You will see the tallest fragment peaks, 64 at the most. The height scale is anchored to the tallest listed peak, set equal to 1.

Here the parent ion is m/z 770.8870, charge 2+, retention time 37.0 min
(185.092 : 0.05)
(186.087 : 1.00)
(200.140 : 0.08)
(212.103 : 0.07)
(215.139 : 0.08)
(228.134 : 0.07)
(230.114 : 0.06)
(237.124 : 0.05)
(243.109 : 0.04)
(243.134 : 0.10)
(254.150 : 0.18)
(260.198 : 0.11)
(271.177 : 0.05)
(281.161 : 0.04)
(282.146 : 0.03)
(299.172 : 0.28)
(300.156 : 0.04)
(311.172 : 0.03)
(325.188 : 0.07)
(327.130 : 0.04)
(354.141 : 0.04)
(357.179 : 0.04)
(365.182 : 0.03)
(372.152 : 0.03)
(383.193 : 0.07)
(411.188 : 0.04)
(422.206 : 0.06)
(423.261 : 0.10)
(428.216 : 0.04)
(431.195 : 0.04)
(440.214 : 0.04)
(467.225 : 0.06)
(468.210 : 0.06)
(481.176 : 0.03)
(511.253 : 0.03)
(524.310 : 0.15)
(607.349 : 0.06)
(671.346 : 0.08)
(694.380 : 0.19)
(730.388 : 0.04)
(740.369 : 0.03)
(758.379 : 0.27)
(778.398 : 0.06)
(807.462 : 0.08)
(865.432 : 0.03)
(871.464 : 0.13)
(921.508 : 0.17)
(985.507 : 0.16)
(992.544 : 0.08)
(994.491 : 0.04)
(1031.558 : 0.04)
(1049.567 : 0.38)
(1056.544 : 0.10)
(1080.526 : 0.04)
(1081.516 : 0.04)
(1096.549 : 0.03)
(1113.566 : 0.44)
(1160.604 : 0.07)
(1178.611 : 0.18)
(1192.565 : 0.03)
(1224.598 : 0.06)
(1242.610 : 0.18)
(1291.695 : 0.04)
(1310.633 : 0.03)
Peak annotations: 260.198 [y2 +LK]; 423.261 [y3 +Y]; 524.310 [y4 +T]; 671.346 [y5 +M(+15.99)]; 758.379 [y6 +S]; 871.464 [y7 +L]; 985.507 [y8 +N]; 1056.544 [y9 +A]; 1113.566 [y10 +G]; 1242.610 [y11 +E]; 186.087 [b2 +AN]; 299.172 [b3 +L]; 428.216 [b4 +E]; 607.349 [y5-CH4SO]; 694.380 [y6-CH4SO]; 740.369 [y6-H2O]; 807.462 [y7-CH4SO]; 921.508 [y8-CH4SO]; 992.544 [y9-CH4SO]; 1049.567 [y10-CH4SO]; 1096.549 [y10-NH3]; 1178.611 [y11-CH4SO]; 1224.598 [y11-H2O]; 1291.695 [y12-CH4SO]; 281.161 [b3-H2O]; 282.146 [b3-NH3]; 411.188 [b4-NH3]; 467.225 [b5-H2O]; 468.210 [b5-NH3]; 271.177 [a3]; 200.140 [int(NL-CO)]; 215.139 [int(LE-CO)]; 228.134 [int(NL)]; 243.109 [int(GAN)]; 243.134 [int(LE)]; 300.156 [int(LEG)]; 357.179 [int(NLE)]; 372.152 [int(EGAN)]
Call: ANLEGANLSM(+15.99)TYLK
Certainty: 0.99
Close rivals: none
Theoretical neutral mass: 1539.7603 Da
Precursor mass error: -0.5 ppm
Explained intensity: 80%
Backbone bonds with an ion: 11 of 13
Organism: Chlorobaculum tepidum
Neutral mass: 1539.759 Da

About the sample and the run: Species sampled: Chlorobaculum tepidum TLS. Experimental condition: material: extracellular sulfur globules; time: 20 hours post incubation. Digestion protease: trypsin. Ions fragmented via HCD.